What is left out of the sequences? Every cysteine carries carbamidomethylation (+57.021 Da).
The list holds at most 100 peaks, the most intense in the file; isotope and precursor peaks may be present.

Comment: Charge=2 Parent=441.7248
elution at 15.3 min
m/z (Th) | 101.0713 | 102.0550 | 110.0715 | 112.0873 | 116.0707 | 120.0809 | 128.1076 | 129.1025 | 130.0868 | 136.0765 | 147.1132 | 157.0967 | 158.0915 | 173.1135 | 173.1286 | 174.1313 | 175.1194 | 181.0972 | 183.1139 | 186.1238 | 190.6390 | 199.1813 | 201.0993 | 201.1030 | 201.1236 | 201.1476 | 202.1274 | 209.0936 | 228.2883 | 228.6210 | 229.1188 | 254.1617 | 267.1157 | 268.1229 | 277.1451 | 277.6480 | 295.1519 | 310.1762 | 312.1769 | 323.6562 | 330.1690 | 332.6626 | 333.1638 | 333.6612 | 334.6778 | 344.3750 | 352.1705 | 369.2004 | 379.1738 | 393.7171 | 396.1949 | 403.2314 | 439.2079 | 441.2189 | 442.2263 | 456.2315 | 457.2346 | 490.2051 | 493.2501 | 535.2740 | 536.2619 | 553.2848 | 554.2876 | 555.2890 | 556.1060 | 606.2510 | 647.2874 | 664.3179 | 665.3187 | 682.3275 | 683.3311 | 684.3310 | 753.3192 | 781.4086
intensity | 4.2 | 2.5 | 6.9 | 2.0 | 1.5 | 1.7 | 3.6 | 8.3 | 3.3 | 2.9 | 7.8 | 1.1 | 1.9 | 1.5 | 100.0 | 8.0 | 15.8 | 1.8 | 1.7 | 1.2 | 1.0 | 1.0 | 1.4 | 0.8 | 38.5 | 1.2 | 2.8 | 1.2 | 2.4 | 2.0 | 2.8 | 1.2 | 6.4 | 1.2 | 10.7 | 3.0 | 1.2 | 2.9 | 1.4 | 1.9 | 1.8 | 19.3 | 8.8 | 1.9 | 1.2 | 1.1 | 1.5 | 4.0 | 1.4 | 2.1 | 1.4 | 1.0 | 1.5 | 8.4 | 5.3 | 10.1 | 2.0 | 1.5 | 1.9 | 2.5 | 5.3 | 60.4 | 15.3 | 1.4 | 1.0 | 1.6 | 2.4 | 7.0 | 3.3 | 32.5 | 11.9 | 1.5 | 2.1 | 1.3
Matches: {"TVEPSGHR": 0.99}
Elemental formula: C36H59N13O13
Matched intensity: 80%
Bond coverage: 6 of 7
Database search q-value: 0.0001
Order not shown by the fragments: T1-V2
Ions assigned:
E immonium 102.0550
H immonium 110.0715
R-NH3 immonium 112.0873
y1-NH3 158.0915
a2 173.1286
a2+i 174.1313
y1 175.1194
b2-H2O 183.1139
b2 201.1236
b2+i 202.1274
y4^2 228.6210
internal VE 229.1188
y5^2 277.1451
y5^2+i 277.6480
y2-NH3 295.1519
y2 312.1769
b3 330.1690
y6-H2O^2 332.6626
y6-H2O^2+i 333.1638
y3-NH3 352.1705
y3 369.2004
internal PSGH 379.1738
y4-NH3 439.2079
y4 456.2315
y4+i 457.2346
y5-H2O 535.2740
y5-NH3 536.2619
y5 553.2848
y5+i 554.2876
y5+2i 555.2890
y6-H2O 664.3179
y6-H2O+i 665.3187
y6 682.3275
y6+i 683.3311
y6+2i 684.3310

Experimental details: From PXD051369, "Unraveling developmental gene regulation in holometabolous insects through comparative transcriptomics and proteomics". Sample from Bombyx mori. Protease used: trypsin. Acquisition: HCD on Orbitrap Exploris 480.